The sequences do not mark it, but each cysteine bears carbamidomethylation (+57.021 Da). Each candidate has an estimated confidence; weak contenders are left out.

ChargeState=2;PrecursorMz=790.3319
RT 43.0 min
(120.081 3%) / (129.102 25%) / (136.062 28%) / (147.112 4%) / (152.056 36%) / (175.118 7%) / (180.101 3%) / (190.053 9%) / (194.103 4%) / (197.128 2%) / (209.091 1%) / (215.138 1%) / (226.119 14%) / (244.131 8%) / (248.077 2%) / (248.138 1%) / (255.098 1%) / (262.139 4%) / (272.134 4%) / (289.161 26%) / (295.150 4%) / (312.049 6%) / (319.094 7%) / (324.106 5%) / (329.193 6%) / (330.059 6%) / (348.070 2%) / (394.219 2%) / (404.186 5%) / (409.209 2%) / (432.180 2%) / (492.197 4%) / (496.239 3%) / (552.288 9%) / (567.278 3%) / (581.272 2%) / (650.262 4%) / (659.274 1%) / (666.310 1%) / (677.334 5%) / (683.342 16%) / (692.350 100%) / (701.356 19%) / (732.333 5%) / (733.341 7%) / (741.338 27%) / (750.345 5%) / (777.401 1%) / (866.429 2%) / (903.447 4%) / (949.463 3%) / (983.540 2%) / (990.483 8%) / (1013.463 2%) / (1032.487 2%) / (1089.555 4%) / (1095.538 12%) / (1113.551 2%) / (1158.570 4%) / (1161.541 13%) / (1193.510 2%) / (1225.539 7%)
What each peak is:
- 175.118: y1
- 289.161: y2
- 404.186: y3
- 733.341: y6
- 903.447: y8
- 990.483: y9
- 1089.555: y10
- 324.106: b2
- 272.134: y2-NH3
- 1158.570: y11-H3PO4
- 492.197: b4-H3PO4
- 1193.510: b11-H3PO4
- 741.338: precursor-H3PO4²⁺
- 226.119: internal-VSG-H2O
- 244.131: internal-VSG
Candidates, best first:
1) RS(ph)S(ph)VSGISLEDNR (98%)
Mods: phosphorylation on S2 and phosphorylation on S3
Molecular formula: C56H100N20O29P2
Calculated monoisotopic mass: 1578.6440 Da
Explained intensity: 25%
Observed mass: 1578.649 Da
Order taken from the database: R1-S2, G6-I7, S8-E10

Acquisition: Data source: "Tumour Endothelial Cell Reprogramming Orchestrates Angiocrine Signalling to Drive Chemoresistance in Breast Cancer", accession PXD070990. Biological source: Mus musculus. Proteins were cut into peptides with trypsin. Instrument = Q Exactive.